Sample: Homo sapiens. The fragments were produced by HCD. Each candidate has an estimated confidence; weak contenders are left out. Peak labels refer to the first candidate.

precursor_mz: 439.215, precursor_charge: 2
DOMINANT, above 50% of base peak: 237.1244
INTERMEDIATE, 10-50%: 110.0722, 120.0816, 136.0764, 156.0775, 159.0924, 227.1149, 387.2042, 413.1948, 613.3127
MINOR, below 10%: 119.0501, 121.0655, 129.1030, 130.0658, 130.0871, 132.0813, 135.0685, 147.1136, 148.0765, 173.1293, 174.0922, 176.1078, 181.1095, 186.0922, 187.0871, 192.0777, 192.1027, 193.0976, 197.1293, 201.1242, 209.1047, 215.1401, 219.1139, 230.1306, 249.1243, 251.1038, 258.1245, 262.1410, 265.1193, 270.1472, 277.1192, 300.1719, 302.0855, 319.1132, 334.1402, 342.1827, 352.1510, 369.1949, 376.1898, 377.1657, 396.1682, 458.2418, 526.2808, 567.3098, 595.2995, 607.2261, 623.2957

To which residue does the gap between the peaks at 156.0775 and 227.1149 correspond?
The peaks are 71.0374 apart, matching alanine (A) with residue mass 71.0371.

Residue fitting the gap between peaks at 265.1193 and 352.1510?
Between the peaks lies a gap of 87.0317, matching serine (S), for which the residue mass is 87.0320.

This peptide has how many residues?
The peptide is 7 residues long.

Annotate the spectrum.
H immonium at 110.0722 | Y immonium at 136.0764 | y1 at 156.0775 | W immonium at 159.0924 | int SL-28 at 173.1293 | int SL at 201.1242 | y2-18 at 209.1047 | y2 at 227.1149 | int WA-28 at 230.1306 | a2 at 237.1244 | int YS at 251.1038 | int WA at 258.1245 | b2 at 265.1193 | int LW at 300.1719 | b3-18 at 334.1402 | b3 at 352.1510 | int SLW-18 at 369.1949 | int SLW at 387.2042 | y3 at 413.1948 | int SLWA at 458.2418 | y4 at 526.2808 | y5-18 at 595.2995 | y5 at 613.3127

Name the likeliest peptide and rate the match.
TYSLWAH, 98%

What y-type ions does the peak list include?
y1, y2, y3, y4 and y5.

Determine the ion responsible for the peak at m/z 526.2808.
m/z 526.2808: y4, the last 4 residues (LWAH), charge 1+.